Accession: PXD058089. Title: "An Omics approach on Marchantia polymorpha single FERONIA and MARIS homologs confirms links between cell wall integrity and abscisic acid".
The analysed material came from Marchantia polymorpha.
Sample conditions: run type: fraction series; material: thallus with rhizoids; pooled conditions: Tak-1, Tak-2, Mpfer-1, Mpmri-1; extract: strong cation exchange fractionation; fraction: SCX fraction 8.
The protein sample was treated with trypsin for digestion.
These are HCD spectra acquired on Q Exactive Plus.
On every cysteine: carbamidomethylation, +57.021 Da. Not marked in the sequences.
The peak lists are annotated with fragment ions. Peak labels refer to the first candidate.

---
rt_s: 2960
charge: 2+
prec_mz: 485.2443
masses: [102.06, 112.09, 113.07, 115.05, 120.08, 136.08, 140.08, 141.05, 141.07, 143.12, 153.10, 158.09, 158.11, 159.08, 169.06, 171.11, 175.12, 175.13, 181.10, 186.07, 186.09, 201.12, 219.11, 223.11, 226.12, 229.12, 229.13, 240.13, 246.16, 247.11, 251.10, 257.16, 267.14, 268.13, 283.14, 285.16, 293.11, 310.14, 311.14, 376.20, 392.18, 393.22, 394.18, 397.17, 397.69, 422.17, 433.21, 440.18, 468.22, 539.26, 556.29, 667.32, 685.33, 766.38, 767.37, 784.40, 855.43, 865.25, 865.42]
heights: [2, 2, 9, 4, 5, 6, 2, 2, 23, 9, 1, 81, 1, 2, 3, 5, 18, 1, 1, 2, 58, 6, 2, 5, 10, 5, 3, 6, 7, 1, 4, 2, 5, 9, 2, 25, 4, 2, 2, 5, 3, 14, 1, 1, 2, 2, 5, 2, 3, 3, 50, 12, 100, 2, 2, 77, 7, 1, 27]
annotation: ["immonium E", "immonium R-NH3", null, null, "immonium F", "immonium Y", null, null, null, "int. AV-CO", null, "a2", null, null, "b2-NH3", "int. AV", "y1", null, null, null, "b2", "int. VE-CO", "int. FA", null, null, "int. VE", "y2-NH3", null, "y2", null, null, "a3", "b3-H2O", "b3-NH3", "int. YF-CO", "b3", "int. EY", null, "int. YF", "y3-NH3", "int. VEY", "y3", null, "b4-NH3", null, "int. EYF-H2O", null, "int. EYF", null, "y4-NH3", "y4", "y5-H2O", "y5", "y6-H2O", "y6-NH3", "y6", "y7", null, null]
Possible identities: {"NAVEYFAR": "99%"}
Modifications: none | Explained intensity: 82% | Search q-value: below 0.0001 | Taxon: Marchantia polymorpha